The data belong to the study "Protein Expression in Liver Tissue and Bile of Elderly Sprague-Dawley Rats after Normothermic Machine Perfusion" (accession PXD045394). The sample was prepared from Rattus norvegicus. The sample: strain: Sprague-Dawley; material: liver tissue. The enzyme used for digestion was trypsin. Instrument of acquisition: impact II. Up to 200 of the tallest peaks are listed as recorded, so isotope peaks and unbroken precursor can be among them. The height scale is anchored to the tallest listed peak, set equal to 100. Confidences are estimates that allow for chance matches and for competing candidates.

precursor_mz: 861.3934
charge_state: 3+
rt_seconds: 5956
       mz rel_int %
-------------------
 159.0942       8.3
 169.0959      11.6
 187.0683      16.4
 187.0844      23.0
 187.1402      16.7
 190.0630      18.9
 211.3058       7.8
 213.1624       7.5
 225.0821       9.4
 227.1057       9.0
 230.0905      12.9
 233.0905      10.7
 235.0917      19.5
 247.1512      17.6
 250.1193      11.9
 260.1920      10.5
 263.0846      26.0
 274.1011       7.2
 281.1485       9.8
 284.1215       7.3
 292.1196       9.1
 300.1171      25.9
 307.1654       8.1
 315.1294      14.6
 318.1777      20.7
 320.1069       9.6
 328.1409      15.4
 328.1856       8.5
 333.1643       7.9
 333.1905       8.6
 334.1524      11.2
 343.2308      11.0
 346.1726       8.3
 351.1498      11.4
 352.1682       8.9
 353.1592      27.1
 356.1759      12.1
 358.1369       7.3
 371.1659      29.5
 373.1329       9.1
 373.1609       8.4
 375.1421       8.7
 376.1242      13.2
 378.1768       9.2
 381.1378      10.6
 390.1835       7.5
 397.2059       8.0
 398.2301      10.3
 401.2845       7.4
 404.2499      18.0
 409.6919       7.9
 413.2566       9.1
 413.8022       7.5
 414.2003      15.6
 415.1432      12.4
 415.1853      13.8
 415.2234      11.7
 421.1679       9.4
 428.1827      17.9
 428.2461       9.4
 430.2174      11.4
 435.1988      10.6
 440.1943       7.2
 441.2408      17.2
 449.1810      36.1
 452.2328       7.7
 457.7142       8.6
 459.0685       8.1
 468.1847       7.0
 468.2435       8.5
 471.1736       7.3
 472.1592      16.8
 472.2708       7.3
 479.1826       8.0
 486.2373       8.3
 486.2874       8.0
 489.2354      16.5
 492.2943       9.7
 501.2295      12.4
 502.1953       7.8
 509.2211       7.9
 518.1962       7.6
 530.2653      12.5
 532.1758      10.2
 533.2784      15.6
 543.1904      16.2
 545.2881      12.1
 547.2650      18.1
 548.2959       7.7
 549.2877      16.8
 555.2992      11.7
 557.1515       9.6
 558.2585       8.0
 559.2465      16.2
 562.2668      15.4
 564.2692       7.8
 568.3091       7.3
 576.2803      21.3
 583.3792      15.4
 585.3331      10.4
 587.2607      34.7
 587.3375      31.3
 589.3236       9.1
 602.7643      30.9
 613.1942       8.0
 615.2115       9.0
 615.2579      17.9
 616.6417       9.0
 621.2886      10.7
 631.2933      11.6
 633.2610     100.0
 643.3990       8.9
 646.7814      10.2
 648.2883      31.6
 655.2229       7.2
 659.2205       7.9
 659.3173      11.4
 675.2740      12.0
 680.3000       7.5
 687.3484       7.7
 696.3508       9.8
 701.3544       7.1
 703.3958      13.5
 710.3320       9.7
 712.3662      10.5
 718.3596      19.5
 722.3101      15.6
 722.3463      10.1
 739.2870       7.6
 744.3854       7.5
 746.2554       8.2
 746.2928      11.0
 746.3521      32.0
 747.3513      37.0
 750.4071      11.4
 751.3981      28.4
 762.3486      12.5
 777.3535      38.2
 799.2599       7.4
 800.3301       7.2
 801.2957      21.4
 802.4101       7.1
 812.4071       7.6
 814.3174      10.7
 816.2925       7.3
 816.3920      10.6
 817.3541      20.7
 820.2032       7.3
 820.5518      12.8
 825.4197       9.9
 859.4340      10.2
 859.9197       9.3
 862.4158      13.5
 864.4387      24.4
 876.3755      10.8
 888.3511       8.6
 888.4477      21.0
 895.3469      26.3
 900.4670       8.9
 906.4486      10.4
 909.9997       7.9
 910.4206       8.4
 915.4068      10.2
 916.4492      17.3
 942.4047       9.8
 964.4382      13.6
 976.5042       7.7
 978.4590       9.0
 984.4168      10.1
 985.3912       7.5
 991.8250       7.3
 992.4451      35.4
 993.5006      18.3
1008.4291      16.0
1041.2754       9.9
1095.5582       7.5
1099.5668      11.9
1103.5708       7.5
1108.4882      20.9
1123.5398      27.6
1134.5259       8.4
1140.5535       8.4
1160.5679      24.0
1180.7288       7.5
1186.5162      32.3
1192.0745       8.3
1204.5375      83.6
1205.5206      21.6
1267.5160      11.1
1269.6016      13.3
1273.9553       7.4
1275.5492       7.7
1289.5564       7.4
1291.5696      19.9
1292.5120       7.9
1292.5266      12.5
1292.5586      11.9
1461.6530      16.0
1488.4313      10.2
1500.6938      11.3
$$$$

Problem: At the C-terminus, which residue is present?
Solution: Lysine, symbol K.

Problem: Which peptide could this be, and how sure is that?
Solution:
- MMPSWFDIIGLSPDSQEDESGIK, probability 0.99

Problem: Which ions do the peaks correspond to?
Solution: 633.2610 b5, 1204.5375 y11, 777.3535 y7, 449.1810 int(WFD), 992.4451 y9, 1186.5162 y11-H2O, 746.3521 int(PSWFDI), 602.7643 y11^2+, 895.3469 b7, 263.0846 b2, 300.1171 int(SPD), 1160.5679 y21^2+, 1291.5696 y12, 235.0917 a2, 404.2499 y4, 1461.6530 y14, 1008.4291 b8, 562.2668 int(WFDI), 631.2933 y6-NH3, 260.1920 y2, 373.1329 int(QED), 159.0942 W immonium, 274.1011 int(ESG)

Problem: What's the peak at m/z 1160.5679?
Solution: You are looking at y21^2+ at m/z 1160.5679, which corresponds to the last 21 residues (PSWFDIIGLSPDSQEDESGIK), charge 2+.

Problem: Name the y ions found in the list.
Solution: y2, y4, y7, y9, y11, y12, y14 and y21.

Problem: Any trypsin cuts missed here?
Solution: None.

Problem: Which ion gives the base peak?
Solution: The m/z 633.2610 peak is b5, meaning the first 5 residues (MMPSW), charge 1+.